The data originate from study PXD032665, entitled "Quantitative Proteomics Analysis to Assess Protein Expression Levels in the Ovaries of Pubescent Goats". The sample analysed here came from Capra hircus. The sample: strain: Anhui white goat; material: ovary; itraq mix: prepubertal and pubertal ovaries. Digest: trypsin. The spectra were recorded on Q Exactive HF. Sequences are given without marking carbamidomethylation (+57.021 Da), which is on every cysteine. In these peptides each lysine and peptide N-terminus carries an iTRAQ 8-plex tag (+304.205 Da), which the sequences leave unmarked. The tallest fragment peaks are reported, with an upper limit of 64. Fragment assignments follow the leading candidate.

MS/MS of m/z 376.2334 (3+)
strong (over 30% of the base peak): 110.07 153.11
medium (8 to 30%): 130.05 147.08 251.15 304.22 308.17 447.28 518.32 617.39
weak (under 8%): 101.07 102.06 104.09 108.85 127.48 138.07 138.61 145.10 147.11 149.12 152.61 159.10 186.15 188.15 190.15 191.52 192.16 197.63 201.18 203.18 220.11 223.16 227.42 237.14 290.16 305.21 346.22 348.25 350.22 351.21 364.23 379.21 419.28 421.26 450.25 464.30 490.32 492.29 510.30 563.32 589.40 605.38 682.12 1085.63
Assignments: {"y1": 147.08, "y4": 510.30, "y7(3+)": 251.15, "b2": 447.28, "b3": 518.32, "b4": 617.39, "y1-NH3": 130.05, "a1": 348.25, "a2": 419.28, "a3": 490.32, "a4": 589.40, "int(VH)": 237.14, "int(AVH)": 308.17, "int(VHL)": 350.22, "int(HLL)": 364.23, "int(AAVH)": 379.21, "int(AVHL)": 421.26, "Imm-Q": 101.07, "Imm-H": 110.07, "intact tag": 305.21}
Candidates, best first:
- AAAVHLLQ (0.85)
- another sequence or form (0.15)
Calculated mass: 1125.6813 Da; Precursor error: -2.6 ppm; Share of listed intensity explained: 55%; Bond coverage: 5 of 7; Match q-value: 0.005